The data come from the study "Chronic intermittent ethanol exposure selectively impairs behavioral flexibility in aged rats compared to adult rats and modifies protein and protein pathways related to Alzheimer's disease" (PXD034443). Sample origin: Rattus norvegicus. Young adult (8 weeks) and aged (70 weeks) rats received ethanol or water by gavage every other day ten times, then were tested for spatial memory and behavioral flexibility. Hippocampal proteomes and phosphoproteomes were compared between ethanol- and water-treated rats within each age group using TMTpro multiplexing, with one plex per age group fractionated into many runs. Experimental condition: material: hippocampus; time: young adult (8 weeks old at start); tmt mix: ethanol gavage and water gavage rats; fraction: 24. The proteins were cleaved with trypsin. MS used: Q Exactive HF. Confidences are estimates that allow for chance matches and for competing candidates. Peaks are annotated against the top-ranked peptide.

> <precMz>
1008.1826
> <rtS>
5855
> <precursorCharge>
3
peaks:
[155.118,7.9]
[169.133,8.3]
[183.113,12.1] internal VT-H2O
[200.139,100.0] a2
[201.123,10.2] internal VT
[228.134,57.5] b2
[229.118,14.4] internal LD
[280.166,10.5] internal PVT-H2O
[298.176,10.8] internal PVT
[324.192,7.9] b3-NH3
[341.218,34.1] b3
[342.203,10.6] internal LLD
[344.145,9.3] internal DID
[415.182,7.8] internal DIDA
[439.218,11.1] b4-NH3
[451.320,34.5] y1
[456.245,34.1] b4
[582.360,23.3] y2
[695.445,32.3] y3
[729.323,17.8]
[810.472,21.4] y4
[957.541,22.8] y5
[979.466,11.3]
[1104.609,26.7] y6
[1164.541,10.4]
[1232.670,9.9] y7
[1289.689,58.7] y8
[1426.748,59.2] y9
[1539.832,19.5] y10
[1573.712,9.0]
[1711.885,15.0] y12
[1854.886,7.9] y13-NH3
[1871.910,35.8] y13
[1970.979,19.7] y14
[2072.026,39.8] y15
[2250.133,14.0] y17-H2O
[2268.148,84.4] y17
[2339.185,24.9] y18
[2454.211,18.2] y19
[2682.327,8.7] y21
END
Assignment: NLLDIDAPVTVC[+57.0215]GDIHGQFFDLMK[+304.2071] - 99%
Elemental formula: C129[13C]7H213N31[15N]2O40S2
Matched intensity: 93%
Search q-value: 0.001
Source protein: Protein phosphatase 3 catalytic subunit alpha (Ppp3ca, P63329)
Protein's organism: Rattus norvegicus
Neutral mass: 3021.526 Da